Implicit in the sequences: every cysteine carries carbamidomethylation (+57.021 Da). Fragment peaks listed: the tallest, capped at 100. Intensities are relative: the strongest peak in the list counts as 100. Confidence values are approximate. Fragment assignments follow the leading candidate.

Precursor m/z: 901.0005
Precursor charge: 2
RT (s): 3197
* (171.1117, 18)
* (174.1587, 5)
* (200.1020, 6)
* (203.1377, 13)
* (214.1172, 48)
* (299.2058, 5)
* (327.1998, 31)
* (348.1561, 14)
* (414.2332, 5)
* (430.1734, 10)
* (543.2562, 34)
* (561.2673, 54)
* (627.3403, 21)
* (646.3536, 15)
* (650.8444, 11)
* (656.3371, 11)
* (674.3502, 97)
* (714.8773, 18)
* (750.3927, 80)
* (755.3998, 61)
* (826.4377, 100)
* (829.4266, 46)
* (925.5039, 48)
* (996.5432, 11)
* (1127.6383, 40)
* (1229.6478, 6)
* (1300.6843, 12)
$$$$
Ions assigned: y2 at 203.1377, y12 at 1127.6383, b3 at 214.1172, b4 at 327.1998, b5 at 414.2332, b6 at 561.2673, b7 at 674.3502, b13 at 1229.6478, b14 at 1300.6843, b14 2+ at 650.8444, b15 2+ at 714.8773, b16 2+ at 750.3927, b6-H2O at 543.2562, b7-H2O at 656.3371, b18-H2O 2+ at 826.4377, a4 at 299.2058, a7 at 646.3536, internal AV at 171.1117, internal AQ at 200.1020, internal LSM[Oxidation] at 348.1561
Best candidate: AAALSM[Oxidation]IPTKTGAAQAVAL (confidence 99%)
Precursor mass error: +2.7 ppm | Intensity explained: 75% | Backbone bonds with an ion: 10 of 18 | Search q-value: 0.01 | Specificity: one end was not made by the enzyme | Order not shown by the fragments: P8-A13, A18-L19

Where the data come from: Experimental condition: organism: Homo sapiens; material: dental calculus (ancient). Proteins were cut into peptides with trypsin. Measured on Q Exactive HF.